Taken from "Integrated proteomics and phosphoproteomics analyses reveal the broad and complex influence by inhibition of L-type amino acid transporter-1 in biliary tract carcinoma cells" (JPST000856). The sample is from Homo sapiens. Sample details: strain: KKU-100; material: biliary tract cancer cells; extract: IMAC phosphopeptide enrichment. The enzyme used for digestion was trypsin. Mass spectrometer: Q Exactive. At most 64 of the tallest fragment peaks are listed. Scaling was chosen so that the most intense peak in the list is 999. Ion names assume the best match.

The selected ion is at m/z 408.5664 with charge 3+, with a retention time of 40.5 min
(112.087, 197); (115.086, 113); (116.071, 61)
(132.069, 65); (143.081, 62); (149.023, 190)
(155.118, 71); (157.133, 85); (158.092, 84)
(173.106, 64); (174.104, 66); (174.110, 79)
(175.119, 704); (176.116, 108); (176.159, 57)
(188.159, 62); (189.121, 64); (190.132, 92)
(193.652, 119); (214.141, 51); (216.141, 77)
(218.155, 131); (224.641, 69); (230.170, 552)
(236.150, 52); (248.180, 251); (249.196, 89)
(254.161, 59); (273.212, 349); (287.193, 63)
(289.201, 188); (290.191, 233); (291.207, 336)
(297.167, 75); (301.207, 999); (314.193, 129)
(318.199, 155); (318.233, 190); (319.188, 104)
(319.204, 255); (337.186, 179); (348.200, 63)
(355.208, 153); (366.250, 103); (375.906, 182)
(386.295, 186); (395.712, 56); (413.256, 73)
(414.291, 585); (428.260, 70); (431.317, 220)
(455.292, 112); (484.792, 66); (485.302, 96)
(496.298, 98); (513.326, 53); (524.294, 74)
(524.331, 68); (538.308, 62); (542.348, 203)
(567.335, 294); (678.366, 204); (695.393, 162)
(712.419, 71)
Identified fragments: 112.087 [immonium R-NH3]; 158.092 [y1-NH3]; 175.119 [y1]; 214.141 [y3-NH3++]; 230.170 [tag ion]; 273.212 [a1]; 301.207 [b1]; 314.193 [y2-NH3]; 375.906 [p-H3PO4+++]; 386.295 [a2]; 413.256 [y7-H3PO4++]; 414.291 [b2]; 513.326 [y4-H3PO4]; 524.331 [b3-H2O]; 542.348 [b3]; 712.419 [y6-H3PO4]
First choice: (tmt)-AIQAS(ph)IRR
Confidence in the match: confident
Chemical formula: C46[13C]4H92N16[15N]O16P
Mass error: +1.9 ppm
Cleavages seen: 4 of 7
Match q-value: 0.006
Organism: Homo sapiens
Residues the ladder does not order: A4-R7